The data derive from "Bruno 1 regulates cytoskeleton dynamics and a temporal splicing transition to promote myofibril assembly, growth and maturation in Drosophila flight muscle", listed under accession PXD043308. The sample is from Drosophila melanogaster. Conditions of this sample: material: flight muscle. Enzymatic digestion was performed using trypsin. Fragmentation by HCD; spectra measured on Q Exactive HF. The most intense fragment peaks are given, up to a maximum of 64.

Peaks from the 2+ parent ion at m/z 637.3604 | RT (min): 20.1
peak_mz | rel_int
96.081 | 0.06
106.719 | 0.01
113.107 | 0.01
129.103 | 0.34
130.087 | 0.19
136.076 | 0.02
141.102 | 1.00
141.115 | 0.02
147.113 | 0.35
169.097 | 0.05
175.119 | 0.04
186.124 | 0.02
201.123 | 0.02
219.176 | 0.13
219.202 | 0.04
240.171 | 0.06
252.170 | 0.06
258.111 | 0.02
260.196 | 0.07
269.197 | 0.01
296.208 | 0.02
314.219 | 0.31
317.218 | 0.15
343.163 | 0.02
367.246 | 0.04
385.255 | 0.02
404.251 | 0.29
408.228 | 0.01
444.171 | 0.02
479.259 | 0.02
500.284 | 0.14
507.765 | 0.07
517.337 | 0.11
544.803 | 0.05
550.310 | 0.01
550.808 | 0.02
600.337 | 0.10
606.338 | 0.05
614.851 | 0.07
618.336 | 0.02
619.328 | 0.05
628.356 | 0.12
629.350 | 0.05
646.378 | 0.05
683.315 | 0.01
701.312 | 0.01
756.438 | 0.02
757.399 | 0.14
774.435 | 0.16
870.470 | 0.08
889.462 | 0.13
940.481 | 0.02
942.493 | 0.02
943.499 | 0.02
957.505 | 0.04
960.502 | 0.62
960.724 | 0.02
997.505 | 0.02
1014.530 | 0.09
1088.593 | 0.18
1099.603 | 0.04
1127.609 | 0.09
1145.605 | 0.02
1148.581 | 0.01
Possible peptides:
1. (cam)-KKADQEISGLK (low, 60%)
2. K(cam)KADQEISGLK (very low, 30%)
The doubt is over which residue is modified.
Precursor neutral mass: 1272.706 Da
Explained peaks for the leading candidate: 960.502 y9; 147.113 y1; 129.103 y1-H2O; 314.219 b2; 404.251 y4; 130.087 y1-NH3; 1088.593 y10; 774.435 y7; 317.218 y3; 500.284 b4; 889.462 y8; 628.356 prec-H2O^2+; 517.337 y5; 1014.530 b9; 1127.609 b10; 870.470 b7; 507.765 b9^2+; 260.196 y2; 544.803 y10^2+; 646.378 y6; 629.350 y6-NH3; 367.246 b3-H2O; 957.505 b8; 296.208 b2-H2O; 385.255 b3; 943.499 y9-H2O iso1; 444.171 int. ADQE; 942.493 y9-H2O; 997.505 b9-NH3; 940.481 b8-NH3; 186.124 b1; 479.259 b8^2+; 201.123 int. IS; 258.111 int. QE